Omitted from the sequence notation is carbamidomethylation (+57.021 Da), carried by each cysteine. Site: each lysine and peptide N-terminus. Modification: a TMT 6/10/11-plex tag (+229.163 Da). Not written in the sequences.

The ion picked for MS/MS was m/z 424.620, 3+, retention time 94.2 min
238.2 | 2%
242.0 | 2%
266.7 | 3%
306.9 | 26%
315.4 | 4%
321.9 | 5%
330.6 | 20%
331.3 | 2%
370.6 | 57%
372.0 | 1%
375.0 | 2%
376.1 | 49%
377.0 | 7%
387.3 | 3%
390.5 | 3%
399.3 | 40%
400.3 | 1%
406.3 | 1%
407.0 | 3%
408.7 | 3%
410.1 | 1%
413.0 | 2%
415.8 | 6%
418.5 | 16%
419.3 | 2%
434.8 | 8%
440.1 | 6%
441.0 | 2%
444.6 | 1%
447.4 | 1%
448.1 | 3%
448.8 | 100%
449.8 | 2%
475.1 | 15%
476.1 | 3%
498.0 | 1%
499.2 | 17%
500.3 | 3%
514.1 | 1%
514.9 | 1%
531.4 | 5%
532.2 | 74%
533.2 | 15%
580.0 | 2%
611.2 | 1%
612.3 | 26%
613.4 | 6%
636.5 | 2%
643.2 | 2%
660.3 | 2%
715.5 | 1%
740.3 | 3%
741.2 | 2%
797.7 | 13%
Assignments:
  238.2 y2++
  266.7 y3++
  306.9 b4++
  330.6 y4++
  370.6 b5++
  376.1 y1
  377.0 y1 M+1
  387.3 y5++
  399.3 b6++
  418.5 p-H2O+++
  448.8 b7++
  475.1 y2
  476.1 y2 M+1
  499.2 b3
  500.3 b3 M+1
  532.2 y3
  533.2 y3 M+1
  612.3 b4
  613.4 b4 M+1
  740.3 b5
Peptide candidates:
  VVAIQGVK (99%)
Mods: only the fixed ones
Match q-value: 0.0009
Measured neutral mass: 1270.838 Da
Order taken from the database: V1-A3

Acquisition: Species in the dataset: Homo sapiens and Mus musculus. Urea lysis, reduction/alkylation, methanol-chloroform precipitation, LysC/trypsin digestion, TMT10-plex labelling, basic-pH reversed-phase fractionation (12 fractions), nanoLC C18 with SPS-MS3 on an Orbitrap Fusion. Recorded for this sample: material: hippocampus; tmt channels: Ubqln2 knockout and wild type littermates mixed; method: TMT10-plex SPS-MS3, Orbitrap Fusion; fraction: 6. Proteins were proteolysed with trypsin. Frag. method: CID. MS2 resolution: low (0.5 m/z tolerance).